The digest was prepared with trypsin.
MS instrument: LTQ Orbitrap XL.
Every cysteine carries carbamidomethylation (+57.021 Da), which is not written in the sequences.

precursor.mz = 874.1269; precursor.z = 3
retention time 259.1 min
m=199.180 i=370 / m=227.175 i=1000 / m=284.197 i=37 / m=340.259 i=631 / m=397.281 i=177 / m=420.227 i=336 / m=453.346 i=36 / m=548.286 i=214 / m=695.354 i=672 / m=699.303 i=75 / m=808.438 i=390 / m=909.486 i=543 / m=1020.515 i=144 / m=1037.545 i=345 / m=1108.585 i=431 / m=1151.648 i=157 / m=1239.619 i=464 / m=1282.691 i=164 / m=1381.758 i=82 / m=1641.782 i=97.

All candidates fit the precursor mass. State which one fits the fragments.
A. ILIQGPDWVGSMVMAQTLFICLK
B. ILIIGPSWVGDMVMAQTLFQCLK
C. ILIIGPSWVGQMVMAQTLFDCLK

Which one? B, ILIIGPSWVGDMVMAQTLFQCLK.

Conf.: 0.99
Matched peaks: 420.23 (y(3)), 548.29 (y(4)), 695.35 (y(5)), 808.44 (y(6)), 909.49 (y(7)), 1037.55 (y(8)), 1108.59 (y(9)), 1239.62 (y(10)), 1641.78 (y(14)), 227.18 (b(2)), 340.26 (b(3)), 453.35 (b(4)), 1151.65 (b(11)), 1282.69 (b(12)), 1381.76 (b(13)), 1020.52 (y(8)-NH3), 199.18 (a(2)), 284.20 (internal IIG), 397.28 (internal LIIG)